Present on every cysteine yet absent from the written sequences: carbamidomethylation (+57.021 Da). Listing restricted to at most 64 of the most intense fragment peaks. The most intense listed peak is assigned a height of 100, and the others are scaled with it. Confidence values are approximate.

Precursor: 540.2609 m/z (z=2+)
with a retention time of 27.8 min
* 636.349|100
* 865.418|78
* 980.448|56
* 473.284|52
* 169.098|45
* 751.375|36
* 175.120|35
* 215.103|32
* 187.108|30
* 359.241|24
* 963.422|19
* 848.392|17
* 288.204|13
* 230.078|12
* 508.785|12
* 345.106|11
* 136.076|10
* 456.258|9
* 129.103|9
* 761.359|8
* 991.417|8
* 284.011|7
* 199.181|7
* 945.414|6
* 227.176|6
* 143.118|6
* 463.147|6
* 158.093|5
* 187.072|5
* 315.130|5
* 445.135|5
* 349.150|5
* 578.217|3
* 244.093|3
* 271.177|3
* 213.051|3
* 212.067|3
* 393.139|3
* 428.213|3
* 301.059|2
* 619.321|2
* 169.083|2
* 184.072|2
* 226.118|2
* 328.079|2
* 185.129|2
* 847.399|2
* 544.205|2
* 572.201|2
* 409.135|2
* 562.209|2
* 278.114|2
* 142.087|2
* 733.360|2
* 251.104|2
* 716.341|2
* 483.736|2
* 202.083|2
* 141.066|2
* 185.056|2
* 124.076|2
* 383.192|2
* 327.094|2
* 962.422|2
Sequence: VDNDYNALR
Match probability: 0.99
Modified residues: none | Elemental formula: C45H70N14O17 | Precursor error: +2.7 ppm | Explained intensity: 75% | Protein's organism: Homo sapiens | Residues the ladder does not order: none
Ion assignments:
136.076	imm(Y)
158.093	y1-NH3
175.120	y1
185.129	internal-AL
187.108	a2
202.083	internal-DN-CO
215.103	b2
230.078	internal-DN
271.177	y2-NH3
278.114	internal-YN
288.204	y2
345.106	internal-DND
349.150	internal-YNA
359.241	y3
393.139	internal-NDY
456.258	y4-NH3
473.284	y4
619.321	y5-NH3
636.349	y5
733.360	y6-H2O
751.375	y6
848.392	y7-NH3
865.418	y7
963.422	y8-NH3
980.448	y8

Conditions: In terms of species, the sample is from Homo sapiens. Protein cleavage by trypsin. Tandem mass spectra were obtained by HCD.